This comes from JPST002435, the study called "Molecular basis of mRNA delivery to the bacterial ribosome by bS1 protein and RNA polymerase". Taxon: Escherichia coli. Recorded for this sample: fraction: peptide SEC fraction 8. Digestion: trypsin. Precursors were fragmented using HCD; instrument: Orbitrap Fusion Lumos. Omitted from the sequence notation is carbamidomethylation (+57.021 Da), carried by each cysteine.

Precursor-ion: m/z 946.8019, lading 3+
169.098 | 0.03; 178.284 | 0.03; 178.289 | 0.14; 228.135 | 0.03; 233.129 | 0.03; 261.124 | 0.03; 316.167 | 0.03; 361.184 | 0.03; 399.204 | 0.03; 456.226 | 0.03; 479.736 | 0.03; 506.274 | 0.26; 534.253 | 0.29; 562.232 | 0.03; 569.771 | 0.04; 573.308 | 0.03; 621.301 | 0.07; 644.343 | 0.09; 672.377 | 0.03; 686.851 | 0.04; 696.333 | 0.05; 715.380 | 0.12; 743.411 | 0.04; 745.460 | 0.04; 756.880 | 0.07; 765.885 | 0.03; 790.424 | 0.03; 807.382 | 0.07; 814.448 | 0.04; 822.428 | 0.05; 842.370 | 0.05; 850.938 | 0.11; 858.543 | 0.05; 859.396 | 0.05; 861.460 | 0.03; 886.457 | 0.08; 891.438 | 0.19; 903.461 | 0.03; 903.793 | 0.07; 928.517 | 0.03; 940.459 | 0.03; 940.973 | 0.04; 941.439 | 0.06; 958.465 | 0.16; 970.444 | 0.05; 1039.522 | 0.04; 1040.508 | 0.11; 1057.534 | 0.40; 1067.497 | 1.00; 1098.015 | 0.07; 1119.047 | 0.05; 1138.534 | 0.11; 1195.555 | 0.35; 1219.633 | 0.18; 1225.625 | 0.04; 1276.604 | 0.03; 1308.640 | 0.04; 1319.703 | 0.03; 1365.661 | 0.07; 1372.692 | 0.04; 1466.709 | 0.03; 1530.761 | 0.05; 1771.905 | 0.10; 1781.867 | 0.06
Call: VQNTN(-17.03)GVYVVPAFTGLGAPYWDPYAR
Posterior probability: 0.35
Alternatives: VQN(-17.03)TNGVYVVPAFTGLGAPYWDPYAR, probability 0.35
Precursor neutral mass: 2837.384 Da
Interpreted peaks, taking the likeliest candidate: internal PA = 169.098, b2 = 228.135, internal PY-CO = 233.129, internal PY = 261.124, internal PAF = 316.167, y4 = 506.274, y8 2+ = 534.253, internal PYWD = 562.232, y9 2+ = 569.771, y5 = 621.301, b7 = 696.333, y6 = 807.382, b8-NH3 = 842.370, b8 = 859.396, y16 2+ = 891.438, b9-H2O = 940.459, y17 2+ = 940.973, b9-NH3 = 941.439, b9 = 958.465, y7 = 970.444, b10-H2O = 1039.522, b10-NH3 = 1040.508, b10 = 1057.534, y8 = 1067.497, y9 = 1138.534, y10 = 1195.555, b12 = 1225.625, y11 = 1308.640, y12 = 1365.661, b13 = 1372.692, y13 = 1466.709, b15 = 1530.761, b18 = 1771.905, y16 = 1781.867